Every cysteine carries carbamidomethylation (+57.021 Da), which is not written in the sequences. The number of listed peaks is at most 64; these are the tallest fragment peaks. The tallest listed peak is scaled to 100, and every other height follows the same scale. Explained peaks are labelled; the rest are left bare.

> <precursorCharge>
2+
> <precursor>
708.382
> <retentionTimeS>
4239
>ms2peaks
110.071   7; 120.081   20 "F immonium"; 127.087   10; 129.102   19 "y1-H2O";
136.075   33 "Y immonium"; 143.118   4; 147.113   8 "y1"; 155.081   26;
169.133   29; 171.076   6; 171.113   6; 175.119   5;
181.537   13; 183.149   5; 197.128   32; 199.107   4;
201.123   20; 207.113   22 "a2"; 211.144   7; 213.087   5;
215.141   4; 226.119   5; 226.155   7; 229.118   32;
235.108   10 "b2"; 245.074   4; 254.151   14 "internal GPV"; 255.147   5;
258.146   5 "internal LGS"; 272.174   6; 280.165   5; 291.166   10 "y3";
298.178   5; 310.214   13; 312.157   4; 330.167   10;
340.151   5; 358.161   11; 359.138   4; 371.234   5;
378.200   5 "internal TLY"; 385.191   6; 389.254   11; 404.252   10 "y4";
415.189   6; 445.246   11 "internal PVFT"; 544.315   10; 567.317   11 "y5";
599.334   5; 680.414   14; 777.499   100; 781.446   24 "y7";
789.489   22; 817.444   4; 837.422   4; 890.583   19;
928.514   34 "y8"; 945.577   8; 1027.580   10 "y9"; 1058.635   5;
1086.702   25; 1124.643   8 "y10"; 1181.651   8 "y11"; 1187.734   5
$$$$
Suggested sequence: AYGPVFTLYLGSK, very high
Elemental formula: C69H102N14O18
Theoretical neutral mass: 1414.7497 Da
Share of listed intensity explained: 32%
Backbone bonds with an ion: 9 of 12
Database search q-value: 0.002
Protein's organism: Mus musculus
Observed mass: 1414.749 Da

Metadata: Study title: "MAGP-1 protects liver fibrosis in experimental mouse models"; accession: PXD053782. Taxon: Mus musculus. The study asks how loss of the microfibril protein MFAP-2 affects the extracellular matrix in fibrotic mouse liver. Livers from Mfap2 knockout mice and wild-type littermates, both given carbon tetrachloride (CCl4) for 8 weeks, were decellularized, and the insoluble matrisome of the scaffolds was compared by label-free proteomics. Recorded for this sample: material: liver extracellular matrix scaffold; genotype: wild type (Mfap2+/+ littermate); treatment: carbon tetrachloride (CCl4) injection; time: 8 weeks of CCl4; extract: decellularized insoluble matrix, in-solution digest. Protein digestion was performed with trypsin. Fragmentation: HCD; instrument: LTQ Orbitrap Elite.